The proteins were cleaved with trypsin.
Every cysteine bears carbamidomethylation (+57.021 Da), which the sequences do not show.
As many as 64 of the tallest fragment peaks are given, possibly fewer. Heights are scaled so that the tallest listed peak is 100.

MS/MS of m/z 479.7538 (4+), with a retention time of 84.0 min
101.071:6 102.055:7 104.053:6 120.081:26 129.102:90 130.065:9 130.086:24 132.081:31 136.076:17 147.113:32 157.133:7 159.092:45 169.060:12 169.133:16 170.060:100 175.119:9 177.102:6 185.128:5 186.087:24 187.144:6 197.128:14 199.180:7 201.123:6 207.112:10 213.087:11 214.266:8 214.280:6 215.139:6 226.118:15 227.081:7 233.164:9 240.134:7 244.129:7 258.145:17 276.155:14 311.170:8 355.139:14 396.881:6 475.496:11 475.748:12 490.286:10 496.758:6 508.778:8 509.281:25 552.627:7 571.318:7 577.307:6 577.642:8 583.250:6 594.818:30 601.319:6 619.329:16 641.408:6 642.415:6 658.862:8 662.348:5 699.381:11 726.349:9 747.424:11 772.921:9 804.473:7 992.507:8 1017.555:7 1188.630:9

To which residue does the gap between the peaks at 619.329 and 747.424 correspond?
Peak-to-peak difference 128.095; matches lysine (K), residue mass 128.095.

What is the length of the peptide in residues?
Length: 16 residues.

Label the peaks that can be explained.
| m/z | ion |
|---|---|
| 101.07 | Imm-Q |
| 102.06 | Imm-E |
| 104.05 | Imm-M |
| 129.10 | y1-H2O |
| 130.09 | y1-NH3 |
| 147.11 | y1 |
| 159.09 | Imm-W |
| 258.15 | y2-H2O |
| 276.16 | y2 |
| 311.17 | internal-PVN |
| 355.14 | b3-NH3 |
| 396.88 | y10+++ |
| 475.50 | prec-NH3++++ |
| 475.75 | prec-NH3++++ iso1 |
| 490.29 | y4 |
| 496.76 | y8++ |
| 577.31 | y15+++ |
| 577.64 | y15+++ iso1 |
| 583.25 | b5-NH3 |
| 594.82 | y10++ |
| 601.32 | y5-H2O |
| 619.33 | y5 |
| 658.86 | y11++ |
| 747.42 | y6 |
| 772.92 | y13++ |
| 992.51 | y8 |
| 1188.63 | y10 |

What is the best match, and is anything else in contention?
WGQLDKPVNMKETIEK 99%